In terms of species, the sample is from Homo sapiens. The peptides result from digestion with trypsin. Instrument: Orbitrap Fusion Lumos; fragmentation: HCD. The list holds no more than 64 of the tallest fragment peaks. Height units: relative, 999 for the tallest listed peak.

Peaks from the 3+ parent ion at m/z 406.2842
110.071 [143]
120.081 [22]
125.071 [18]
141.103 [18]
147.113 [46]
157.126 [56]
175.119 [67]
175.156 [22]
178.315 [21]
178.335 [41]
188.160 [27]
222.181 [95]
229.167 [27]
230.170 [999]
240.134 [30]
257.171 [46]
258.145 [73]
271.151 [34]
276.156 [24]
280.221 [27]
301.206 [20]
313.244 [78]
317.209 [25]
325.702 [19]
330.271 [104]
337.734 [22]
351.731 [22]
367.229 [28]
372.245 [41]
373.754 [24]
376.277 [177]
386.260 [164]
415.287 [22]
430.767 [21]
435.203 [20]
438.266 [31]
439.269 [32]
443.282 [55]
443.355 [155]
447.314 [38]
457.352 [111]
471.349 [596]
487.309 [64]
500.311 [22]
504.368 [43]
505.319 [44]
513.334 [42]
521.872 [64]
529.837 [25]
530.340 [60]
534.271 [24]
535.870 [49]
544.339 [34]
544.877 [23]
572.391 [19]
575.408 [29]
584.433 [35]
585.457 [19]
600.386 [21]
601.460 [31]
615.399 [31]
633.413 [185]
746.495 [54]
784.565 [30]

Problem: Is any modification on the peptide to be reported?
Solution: Reportable modification: yes; a TMT 6/10/11-plex tag on K2 and a TMT 6/10/11-plex tag on K7.

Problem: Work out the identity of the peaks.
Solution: 376.277: y1; 633.413: y4; 317.209: y4^2; 746.495: y5; 373.754: y5^2; 471.349: b2; 584.433: b3; 415.287: y2-H2O; 615.399: y4-H2O; 443.355: a2; 240.134: int SLG-H2O; 258.145: int SLG; 230.170: tag ion

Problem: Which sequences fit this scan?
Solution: LK[+229.1629]ISLGK[+229.1629] [85%]